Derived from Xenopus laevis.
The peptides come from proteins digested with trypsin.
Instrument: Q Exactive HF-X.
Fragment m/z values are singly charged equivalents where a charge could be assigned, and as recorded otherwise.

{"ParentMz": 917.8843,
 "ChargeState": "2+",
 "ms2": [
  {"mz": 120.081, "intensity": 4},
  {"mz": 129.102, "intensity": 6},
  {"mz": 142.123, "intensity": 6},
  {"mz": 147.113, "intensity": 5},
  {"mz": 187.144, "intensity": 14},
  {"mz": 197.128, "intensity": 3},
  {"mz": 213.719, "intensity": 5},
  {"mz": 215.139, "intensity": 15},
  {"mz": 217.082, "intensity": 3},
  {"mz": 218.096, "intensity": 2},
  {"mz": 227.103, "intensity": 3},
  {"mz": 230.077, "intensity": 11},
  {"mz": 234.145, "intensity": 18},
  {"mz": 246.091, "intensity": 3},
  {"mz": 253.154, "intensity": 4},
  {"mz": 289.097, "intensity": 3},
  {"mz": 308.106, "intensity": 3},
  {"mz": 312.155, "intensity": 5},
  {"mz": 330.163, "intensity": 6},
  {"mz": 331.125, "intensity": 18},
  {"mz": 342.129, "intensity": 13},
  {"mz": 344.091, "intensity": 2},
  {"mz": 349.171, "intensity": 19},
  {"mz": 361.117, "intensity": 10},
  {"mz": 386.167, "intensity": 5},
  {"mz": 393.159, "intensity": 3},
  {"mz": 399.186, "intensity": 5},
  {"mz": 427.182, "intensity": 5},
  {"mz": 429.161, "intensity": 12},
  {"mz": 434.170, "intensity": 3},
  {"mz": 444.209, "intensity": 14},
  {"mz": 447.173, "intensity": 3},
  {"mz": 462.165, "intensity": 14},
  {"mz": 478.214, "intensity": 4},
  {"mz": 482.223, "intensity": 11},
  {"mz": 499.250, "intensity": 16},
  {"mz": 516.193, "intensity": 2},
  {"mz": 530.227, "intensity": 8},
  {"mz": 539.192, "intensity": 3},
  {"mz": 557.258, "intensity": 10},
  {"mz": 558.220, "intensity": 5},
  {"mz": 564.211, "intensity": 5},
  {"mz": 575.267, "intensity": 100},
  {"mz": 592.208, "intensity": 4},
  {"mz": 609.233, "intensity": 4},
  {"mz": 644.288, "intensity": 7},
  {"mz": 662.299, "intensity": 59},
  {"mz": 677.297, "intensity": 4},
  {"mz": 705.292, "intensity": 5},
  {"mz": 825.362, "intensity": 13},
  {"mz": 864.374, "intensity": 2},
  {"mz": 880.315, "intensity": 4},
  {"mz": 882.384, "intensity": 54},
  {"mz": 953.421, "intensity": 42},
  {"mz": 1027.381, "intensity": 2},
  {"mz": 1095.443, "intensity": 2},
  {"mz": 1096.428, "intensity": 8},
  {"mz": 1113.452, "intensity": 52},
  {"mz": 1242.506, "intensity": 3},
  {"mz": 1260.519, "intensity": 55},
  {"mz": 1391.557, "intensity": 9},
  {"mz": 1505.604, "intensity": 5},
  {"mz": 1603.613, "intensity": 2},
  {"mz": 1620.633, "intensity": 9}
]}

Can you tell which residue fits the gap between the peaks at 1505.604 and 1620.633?
Measured gap 115.029 versus residue mass 115.027: a match to aspartate (D).

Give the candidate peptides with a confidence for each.
1. ITDNMFC[Carbamidomethyl]AGYSPEDSK (prob. 99%)

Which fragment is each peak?
120.081: F immonium, 129.102: y1-H2O, 147.113: y1, 187.144: a2, 197.128: b2-H2O, 215.139: b2, 217.082: internal TD, 218.096: internal NM-CO, 227.103: internal PE, 230.077: internal DN, 234.145: y2, 246.091: internal NM, 289.097: internal C[Carbamidomethyl]AG, 308.106: internal FC[Carbamidomethyl], 312.155: b3-H2O, 330.163: b3, 331.125: internal TDN, 342.129: internal PED, 349.171: y3, 361.117: internal DNM, 393.159: internal NMF, 427.182: b4-NH3, 429.161: internal SPED, 444.209: b4, 462.165: internal TDNM, 478.214: y4, 557.258: y5-H2O, 558.220: b5-NH3, 575.267: y5, 644.288: y6-H2O, 662.299: y6, 705.292: b6-NH3, 825.362: y7, 864.374: y8-H2O, 882.384: y8, 953.421: y9, 1095.443: y10-H2O, 1096.428: y10-NH3, 1113.452: y10, 1391.557: y12, 1505.604: y13, 1603.613: y14-NH3, 1620.633: y14

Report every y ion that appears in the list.
y1, y2, y3, y4, y5, y6, y7, y8, y9, y10, y12, y13 and y14.

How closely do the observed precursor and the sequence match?
Referenced to the computed m/z of 917.8848, the error is -0.5 ppm.

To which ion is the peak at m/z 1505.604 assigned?
m/z 1505.604 is due to y13, that is, the last 13 residues (NMFCAGYSPEDSK), charge 1+.